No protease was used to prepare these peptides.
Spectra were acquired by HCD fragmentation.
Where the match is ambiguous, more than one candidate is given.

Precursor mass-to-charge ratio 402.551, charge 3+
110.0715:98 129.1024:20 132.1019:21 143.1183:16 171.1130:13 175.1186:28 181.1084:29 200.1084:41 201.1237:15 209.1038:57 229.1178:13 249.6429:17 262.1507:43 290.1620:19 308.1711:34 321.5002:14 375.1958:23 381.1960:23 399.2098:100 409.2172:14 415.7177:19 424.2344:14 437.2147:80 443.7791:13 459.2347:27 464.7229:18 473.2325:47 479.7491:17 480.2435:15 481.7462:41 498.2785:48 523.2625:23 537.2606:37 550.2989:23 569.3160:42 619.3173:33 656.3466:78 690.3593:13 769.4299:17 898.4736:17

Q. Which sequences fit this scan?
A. HAVEISAVHSR, 99%

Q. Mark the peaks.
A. y1 at 175.1186 | y2 at 262.1507 | y3 at 399.2098 | y3 2+ at 200.1084 | y4 at 498.2785 | y4 2+ at 249.6429 | y5 at 569.3160 | y6 at 656.3466 | y7 at 769.4299 | y8 at 898.4736 | b2 at 209.1038 | b3 at 308.1711 | b4 at 437.2147 | b5 at 550.2989 | y3-H2O at 381.1960 | b3-H2O at 290.1620 | b6-H2O at 619.3173 | b7-H2O at 690.3593 | a2 at 181.1084 | a4 at 409.2172 | AV-CO internal at 143.1183 | AV internal at 171.1130 | IS internal at 201.1237 | VE internal at 229.1178 | Imm-H at 110.0715